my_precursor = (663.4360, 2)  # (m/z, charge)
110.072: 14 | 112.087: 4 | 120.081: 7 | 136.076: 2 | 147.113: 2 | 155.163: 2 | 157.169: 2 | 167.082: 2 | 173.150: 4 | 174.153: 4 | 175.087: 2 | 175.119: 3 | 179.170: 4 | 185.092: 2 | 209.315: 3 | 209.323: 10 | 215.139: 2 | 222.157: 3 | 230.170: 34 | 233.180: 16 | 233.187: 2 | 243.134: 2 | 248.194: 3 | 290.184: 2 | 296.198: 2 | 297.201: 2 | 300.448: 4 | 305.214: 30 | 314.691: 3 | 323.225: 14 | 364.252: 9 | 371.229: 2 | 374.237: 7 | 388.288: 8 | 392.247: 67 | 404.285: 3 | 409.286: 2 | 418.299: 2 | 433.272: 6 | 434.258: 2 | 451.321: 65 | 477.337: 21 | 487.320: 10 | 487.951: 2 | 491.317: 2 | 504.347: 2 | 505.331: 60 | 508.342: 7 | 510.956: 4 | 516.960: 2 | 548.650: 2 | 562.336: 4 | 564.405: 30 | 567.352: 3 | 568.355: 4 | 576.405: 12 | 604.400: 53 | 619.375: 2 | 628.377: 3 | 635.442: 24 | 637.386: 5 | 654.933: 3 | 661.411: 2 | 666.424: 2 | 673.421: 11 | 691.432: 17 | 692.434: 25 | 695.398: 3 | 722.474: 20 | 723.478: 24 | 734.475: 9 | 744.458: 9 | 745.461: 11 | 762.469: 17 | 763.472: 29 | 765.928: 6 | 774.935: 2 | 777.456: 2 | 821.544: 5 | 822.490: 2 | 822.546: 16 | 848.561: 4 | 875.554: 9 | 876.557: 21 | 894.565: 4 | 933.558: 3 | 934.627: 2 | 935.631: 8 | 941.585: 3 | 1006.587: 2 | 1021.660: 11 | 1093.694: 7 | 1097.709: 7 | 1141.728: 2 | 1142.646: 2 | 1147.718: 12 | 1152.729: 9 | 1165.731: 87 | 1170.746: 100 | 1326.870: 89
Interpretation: [TMTpro]-SIVSALK[TMTpro]
Posterior probability: 0.98
Molecular formula: C48[13C]14H110N10[15N]4O16 | Calculated mass: 1324.8575 Da | Bonds covered: 6 of 6 | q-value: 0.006 | From protein: Complement C5 (C5, P01031) | Protein positions: 1207-1213 | Observed mass: 1324.857 Da | Order not fixed by the main ion series: none
Identified fragments: tag ion at 305.214, a_1 at 364.252, int IVSA at 371.229, b_1 at 392.247, y_1 at 451.321, a_2 at 477.337, b_2-H2O at 487.320, b_2 at 505.331, y_2 at 564.405, a_3 at 576.405, b_3 at 604.400, y_3 at 635.442, b_4-H2O at 673.421, b_4 at 691.432, y_4 at 722.474, a_5 at 734.475, b_5-H2O at 744.458, b_5 at 762.469, y_5 at 821.544, b_6 at 875.554, y_6 at 934.627

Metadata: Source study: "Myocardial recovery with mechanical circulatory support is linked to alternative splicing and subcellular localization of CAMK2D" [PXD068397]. The specimen is from Homo sapiens. Digestion was done with trypsin. Acquisition was done on Q Exactive HF-X. These are deconvoluted peaks, so an ion of higher charge, the precursor included, can appear at its 1+ m/z.